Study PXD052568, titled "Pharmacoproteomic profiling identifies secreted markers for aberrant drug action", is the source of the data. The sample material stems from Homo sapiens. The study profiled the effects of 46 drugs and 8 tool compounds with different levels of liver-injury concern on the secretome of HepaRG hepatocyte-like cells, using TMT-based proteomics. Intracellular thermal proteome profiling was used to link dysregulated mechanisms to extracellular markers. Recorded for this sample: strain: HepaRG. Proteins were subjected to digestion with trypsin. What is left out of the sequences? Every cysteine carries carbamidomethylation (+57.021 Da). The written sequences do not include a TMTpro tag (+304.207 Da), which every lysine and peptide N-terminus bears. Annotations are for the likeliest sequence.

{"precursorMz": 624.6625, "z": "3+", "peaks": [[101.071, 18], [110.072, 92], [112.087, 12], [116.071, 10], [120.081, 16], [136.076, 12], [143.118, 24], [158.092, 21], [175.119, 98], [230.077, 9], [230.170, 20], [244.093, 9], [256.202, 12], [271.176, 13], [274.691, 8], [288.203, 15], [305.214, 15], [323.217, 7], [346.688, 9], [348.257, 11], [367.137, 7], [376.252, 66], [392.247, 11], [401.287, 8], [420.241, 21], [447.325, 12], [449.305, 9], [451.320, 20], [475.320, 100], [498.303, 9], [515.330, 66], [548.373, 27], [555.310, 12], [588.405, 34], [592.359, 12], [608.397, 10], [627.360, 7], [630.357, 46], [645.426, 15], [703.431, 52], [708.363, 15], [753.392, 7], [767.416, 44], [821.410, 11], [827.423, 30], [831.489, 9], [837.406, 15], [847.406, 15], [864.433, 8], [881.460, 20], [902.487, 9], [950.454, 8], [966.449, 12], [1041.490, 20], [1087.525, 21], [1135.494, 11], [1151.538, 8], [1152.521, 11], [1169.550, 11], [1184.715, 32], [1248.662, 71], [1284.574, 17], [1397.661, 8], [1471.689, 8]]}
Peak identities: 175.119 -> y1 +R, 288.203 -> y2 +L, 401.287 -> y3 +I, 515.330 -> y4 +N, 630.357 -> y5 +D, 767.416 -> y6 +H, 881.460 -> y7 +N, 1041.490 -> y8 +C, 1169.550 -> y9 +Q, 1284.574 -> y10 +D, 1397.661 -> y11 +I, 376.252 -> b1 +A, 475.320 -> b2 +V, 588.405 -> b3 +I, 703.431 -> b4 +D, 831.489 -> b5 +Q, 1471.689 -> b10, 158.092 -> y1-NH3, 271.176 -> y2-NH3, 498.303 -> y4-NH3, 864.433 -> y7-NH3, 1151.538 -> y9-H2O, 1152.521 -> y9-NH3, 348.257 -> a1, 447.325 -> a2, 230.077 -> int(DN), 244.093 -> int(DQ), 367.137 -> int(NHD), 101.071 -> imm(Q), 110.072 -> imm(H), 112.087 -> imm(R-NH3), 305.214 -> intact tag
Peptide: AVIDQCNHDNILR - firm
PTMs: only the fixed ones
Elemental formula: C72[13C]7H131N23[15N]2O25S
Monoisotopic mass: 1870.9644 Da
Cleavages seen: 12 of 12
From protein: Integrin alpha-2 (ITGA2, P17301)
Protein's organism: Homo sapiens
Stretches of unproven order: none